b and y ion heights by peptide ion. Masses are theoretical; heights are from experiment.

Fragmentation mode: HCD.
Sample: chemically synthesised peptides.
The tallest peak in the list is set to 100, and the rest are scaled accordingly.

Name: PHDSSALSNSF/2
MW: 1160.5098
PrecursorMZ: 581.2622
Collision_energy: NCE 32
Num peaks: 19
166.086 91 y1
235.119 29 b2
253.118 77 y2
298.127 3 b6++
350.146 43 b3
354.669 7 b7++
367.161 7 y3
398.185 7 b8++
437.178 22 b4
454.193 4 y4
455.207 9 b9++
498.723 12 b10++
524.210 17 b5
595.247 100 b6
708.331 92 b7
795.363 42 b8
812.378 6 y8
909.406 50 b9
996.438 17 b10

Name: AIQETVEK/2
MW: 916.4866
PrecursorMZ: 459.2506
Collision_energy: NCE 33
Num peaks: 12
147.113 32 y1
185.128 32 b2
238.639 2 y4++
276.155 45 y2
313.187 5 b3
367.190 3 y6++
375.224 30 y3
423.732 3 y7++
476.271 49 y4
605.314 47 y5
733.373 100 y6
846.457 4 y7

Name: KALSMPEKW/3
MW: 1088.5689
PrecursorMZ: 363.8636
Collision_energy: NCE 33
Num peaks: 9
200.139 46 b2
205.097 10 y1
280.147 78 y4++
313.223 16 b3
333.192 87 y2
400.255 100 b4
462.235 22 y3
531.296 12 b5
559.287 55 y4

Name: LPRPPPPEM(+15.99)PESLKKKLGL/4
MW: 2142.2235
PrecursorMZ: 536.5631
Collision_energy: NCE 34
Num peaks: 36
132.102 16 y1
184.126 6 b3++
189.123 6 y2
211.144 12 b2
232.653 100 b4++
281.179 45 b5++
302.207 4 y3
329.705 14 b6++
367.245 24 b3
371.573 1 y10+++
378.232 3 b7++
430.302 13 y4
442.753 4 b8++
443.808 5 y8++
464.298 48 b4
495.950 1 y13+++
508.329 2 y9++
528.301 5 y14+++
556.856 41 y10++
558.397 14 y5
561.351 4 b5
630.373 21 y11++
658.404 2 b6
671.384 5 b18+++
677.387 23 y18+++
686.492 7 y6
694.895 11 y12++
743.421 50 y13++
791.947 12 y14++
799.576 2 y7
857.471 3 b15++
884.499 5 b8
886.608 8 y8
889.000 3 y16++
1015.651 2 y9
1112.704 22 y10

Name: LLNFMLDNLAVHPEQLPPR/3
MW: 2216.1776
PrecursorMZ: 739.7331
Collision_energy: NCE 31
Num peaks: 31
175.119 4 y1
227.175 41 b2
272.172 3 y2
341.218 40 b3
369.224 35 y3
418.735 4 y7++
482.309 6 y4
487.264 16 y8++
488.287 10 b4
536.799 5 y9++
572.317 12 y10++
610.367 6 y5
619.327 5 b5
628.859 8 y11++
685.881 22 y12++
739.410 6 y6
739.895 8 b13++
743.394 42 y13++
799.936 63 y14++
836.462 100 y7
865.456 54 y15++
938.991 24 y16++
973.521 64 y8
996.012 28 y17++
1052.554 2 y18++
1072.590 24 y9
1074.565 4 b9
1143.627 28 y10
1256.711 4 y11
1370.754 1 y12
1485.781 4 y13

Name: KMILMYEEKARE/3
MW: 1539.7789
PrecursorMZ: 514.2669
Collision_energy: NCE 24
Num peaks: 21
148.060 17 y1
252.150 4 y4++
260.143 4 b2
316.672 14 y5++
373.227 4 b3
375.199 7 y3
462.725 6 y7++
486.311 4 b4
503.294 9 y4
528.245 12 y8++
584.787 24 y9++
617.351 9 b5
632.336 11 y5
641.329 60 y10++
697.370 14 b11++
706.849 100 y11++
761.379 6 y6
780.415 4 b6
909.457 3 b7
924.442 7 y7
1055.483 5 y8

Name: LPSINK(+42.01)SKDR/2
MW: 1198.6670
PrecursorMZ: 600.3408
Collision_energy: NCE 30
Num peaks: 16
175.119 11 y1
211.144 7 b2
290.146 1 y2
298.176 6 b3
411.260 1 b4
418.241 1 y3
451.756 4 y7++
495.272 16 y8++
505.273 5 y4
543.799 100 y9++
675.378 5 y5
789.421 16 y6
902.505 7 y7
989.537 24 y8
1025.563 4 b9
1086.590 6 y9

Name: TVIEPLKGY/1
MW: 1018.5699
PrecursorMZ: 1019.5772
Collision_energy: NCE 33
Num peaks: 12
201.123 56 b2
314.207 28 b3
367.198 85 y3
443.250 18 b4
480.282 8 y4
540.303 9 b5
577.334 100 y5
653.387 5 b6
706.377 10 y6
781.482 3 b7
819.461 5 y7
838.503 12 b8

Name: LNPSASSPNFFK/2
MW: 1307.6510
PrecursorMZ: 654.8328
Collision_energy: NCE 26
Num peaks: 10
228.134 15 b2
294.181 2 y2
541.269 100 y10++
598.291 3 y11++
652.345 6 y5
739.377 5 y6
826.409 11 y7
897.446 11 y8
984.479 11 y9
1081.531 29 y10

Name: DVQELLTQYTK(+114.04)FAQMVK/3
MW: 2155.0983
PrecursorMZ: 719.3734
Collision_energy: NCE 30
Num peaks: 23
147.113 59 y1
215.103 59 b2
246.181 19 y2
343.161 49 b3
377.222 32 y3
472.204 54 b4
483.265 16 y7++
505.280 31 y4
533.789 26 y8++
576.317 55 y5
615.321 35 y9++
679.350 29 y10++
723.386 88 y6
729.874 100 y11++
786.416 80 y12++
842.958 45 y13++
907.479 48 y14++
965.524 57 y7
971.509 45 y15++
1066.571 73 y8
1229.635 63 y9
1357.693 26 y10
1458.741 36 y11